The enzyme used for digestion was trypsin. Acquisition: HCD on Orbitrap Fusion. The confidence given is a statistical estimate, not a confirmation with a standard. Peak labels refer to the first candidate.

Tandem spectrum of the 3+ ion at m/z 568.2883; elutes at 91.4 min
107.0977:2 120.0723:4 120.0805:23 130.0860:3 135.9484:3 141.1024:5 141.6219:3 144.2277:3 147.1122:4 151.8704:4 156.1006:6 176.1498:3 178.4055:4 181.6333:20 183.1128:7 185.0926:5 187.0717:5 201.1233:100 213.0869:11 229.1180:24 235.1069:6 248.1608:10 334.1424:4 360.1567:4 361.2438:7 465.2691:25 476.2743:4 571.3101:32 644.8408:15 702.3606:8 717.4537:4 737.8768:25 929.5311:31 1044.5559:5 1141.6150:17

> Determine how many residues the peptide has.
It has 15 residues.

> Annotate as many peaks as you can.
120.08 is Imm-F, 130.09 is y1-NH3, 147.11 is y1, 185.09 is int PD-CO, 187.07 is int AD, 201.12 is a2, 213.09 is int PD, 229.12 is b2, 248.16 is y2, 334.14 is int ADF, 360.16 is int DFP, 361.24 is y3, 465.27 is y8++, 476.27 is y4, 571.31 is y10++, 644.84 is y11++, 702.36 is y12++, 717.45 is y6, 737.88 is y13++, 929.53 is y8, 1044.56 is y9, 1141.62 is y10

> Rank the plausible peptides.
{"DLADFPDPDKIDLTK": "confident"}